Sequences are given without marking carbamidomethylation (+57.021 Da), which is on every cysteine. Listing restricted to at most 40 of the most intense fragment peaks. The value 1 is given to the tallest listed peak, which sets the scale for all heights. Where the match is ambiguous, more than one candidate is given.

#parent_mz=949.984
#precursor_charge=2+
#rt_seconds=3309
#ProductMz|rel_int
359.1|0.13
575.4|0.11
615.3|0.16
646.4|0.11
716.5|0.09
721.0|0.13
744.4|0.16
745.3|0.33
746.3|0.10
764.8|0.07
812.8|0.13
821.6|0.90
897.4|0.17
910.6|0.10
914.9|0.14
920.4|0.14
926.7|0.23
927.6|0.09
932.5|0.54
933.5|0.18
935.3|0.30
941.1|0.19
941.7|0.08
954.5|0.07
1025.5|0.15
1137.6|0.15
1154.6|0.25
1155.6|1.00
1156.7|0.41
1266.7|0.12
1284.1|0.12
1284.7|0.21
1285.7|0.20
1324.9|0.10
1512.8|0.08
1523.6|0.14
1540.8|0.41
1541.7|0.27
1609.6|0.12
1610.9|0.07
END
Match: KENSREPLAEVASESPR (0.99)
Chemical formula: C78H131N25O30; Explained intensity: 69%; Backbone bonds with an ion: 11 of 16; Order not fixed by the main ion series: K1-E2, P7-L8, S13-E14, S15-R17
Peak annotations:
- 359.1: y3
- 575.4: y5
- 615.3: b5
- 646.4: y6
- 716.5: a6
- 721.0: y13(2+)
- 744.4: b6
- 745.3: y7
- 746.3: y7 13C
- 764.8: y14(2+)
- 821.6: y15(2+)
- 941.1: precursor-H2O(2+)
- 954.5: b8
- 1025.5: b9
- 1137.6: y11-H2O or b10-NH3
- 1154.6: b10
- 1155.6: y11
- 1156.7: y11 13C
- 1266.7: y12-H2O
- 1284.7: y12
- 1285.7: y12 13C
- 1512.8: a14
- 1540.8: b14
- 1541.7: b14 13C

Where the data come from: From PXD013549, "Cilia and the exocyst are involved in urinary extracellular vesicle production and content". Taxonomy: Canis lupus familiaris. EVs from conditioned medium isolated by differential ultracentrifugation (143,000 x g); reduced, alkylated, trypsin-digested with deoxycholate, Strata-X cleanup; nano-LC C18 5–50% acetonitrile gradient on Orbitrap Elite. Recorded for this sample: strain: MDCK; material: extracellular vesicles from conditioned medium; medium: MEM with 5% exosome-depleted FBS; extract: ultracentrifugation pellet, tryptic digest. Proteins were subjected to digestion with trypsin. Measurements were performed with LTQ Orbitrap Elite as the instrument. The fragment scans are low resolution (about ±0.5 m/z).